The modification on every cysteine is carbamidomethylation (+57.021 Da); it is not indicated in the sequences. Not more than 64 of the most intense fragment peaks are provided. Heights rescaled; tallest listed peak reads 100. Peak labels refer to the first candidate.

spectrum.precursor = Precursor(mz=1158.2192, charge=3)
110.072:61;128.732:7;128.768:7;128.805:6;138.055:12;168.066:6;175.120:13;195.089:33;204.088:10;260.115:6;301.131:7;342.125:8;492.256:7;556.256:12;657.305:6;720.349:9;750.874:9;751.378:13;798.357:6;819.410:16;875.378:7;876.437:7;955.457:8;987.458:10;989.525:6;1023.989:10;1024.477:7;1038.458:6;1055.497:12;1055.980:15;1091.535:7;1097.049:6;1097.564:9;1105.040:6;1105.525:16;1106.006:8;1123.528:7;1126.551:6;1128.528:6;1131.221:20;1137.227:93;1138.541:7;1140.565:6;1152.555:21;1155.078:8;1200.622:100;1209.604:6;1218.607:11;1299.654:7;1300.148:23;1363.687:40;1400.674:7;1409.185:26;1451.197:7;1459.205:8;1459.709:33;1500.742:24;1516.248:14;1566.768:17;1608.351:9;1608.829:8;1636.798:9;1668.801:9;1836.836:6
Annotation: 110.072 -> imm. H; 175.120 -> y1; 195.089 -> b2; 301.131 -> int(HY); 342.125 -> b3; 492.256 -> b5-CH4SO; 556.256 -> b5; 657.305 -> b6; 720.349 -> y6; 750.874 -> y13^2+; 751.378 -> y13^2+ iso1; 819.410 -> y7; 875.378 -> b8; 989.525 -> y9; 1055.497 -> b18^2+; 1097.049 -> y19^2+; 1152.555 -> precursor-NH3^3+; 1200.622 -> y11; 1209.604 -> y21-NH3^2+; 1299.654 -> y22^2+; 1300.148 -> y22^2+ iso1; 1363.687 -> y12; 1459.205 -> y25^2+; 1500.742 -> y13
Interpretation: HGM(+15.99)TLTSMYQNSNIQIHHYPNGIVTVNCAR (0.90)
Molecular formula: C147H230N46O46S3; Protein: Transforming growth factor-beta-induced protein ig-h3 (TGFBI, Q15582); Location: 187-216; Protein's organism: Homo sapiens; Neutral mass: 3471.636 Da

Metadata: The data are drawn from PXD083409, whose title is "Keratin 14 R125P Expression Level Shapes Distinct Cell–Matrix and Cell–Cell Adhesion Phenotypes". Organism: Homo sapiens. Conditions of this sample: material: integrin adhesion complexes from keratinocytes; time: 72 h culture; extract: DTBP-crosslinked integrin adhesion complex isolation, in-gel trypsin digestion. Digestion enzyme: trypsin. The mass spectrometer was Q Exactive HF.